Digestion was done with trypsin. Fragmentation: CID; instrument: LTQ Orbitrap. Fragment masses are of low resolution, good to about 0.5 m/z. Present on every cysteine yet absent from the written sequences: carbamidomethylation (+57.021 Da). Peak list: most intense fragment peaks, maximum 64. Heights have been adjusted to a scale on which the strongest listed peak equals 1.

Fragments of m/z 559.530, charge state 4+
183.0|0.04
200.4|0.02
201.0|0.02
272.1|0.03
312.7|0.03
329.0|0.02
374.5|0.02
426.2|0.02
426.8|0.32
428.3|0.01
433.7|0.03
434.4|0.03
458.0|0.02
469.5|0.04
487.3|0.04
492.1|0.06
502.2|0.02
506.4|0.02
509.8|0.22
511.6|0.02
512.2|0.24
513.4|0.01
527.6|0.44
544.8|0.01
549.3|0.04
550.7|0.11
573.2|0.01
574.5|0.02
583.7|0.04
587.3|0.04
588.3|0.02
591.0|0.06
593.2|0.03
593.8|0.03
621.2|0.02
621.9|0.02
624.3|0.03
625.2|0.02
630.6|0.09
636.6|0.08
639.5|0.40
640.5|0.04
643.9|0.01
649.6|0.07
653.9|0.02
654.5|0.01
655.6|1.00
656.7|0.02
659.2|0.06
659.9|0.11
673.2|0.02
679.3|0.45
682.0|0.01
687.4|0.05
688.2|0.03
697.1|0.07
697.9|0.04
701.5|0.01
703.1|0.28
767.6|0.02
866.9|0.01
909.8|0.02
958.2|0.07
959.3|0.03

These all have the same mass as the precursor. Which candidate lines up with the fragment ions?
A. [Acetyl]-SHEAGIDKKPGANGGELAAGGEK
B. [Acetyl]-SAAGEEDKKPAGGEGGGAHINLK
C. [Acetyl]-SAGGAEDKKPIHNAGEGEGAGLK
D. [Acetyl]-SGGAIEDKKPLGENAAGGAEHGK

It's B: [Acetyl]-SAAGEEDKKPAGGEGGGAHINLK.

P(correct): 0.99
Fragment assignments: b2-H2O at 183.0, b2 at 201.0, b3 at 272.1, y5(2+) at 312.7, b4 at 329.0, y14(3+) at 426.8, y9(2+) at 433.7, y4 at 487.3, y16(3+) at 512.2, y17(3+) at 550.7, b6 at 587.3, b6+i at 588.3, y13(2+) at 591.0, y5 at 624.3, y14-H2O(2+) or y19-H2O(3+) at 630.6, y14(2+) at 639.5, y20(3+) at 655.6, y21(3+) at 679.3, y22(3+) or y15(2+) at 703.1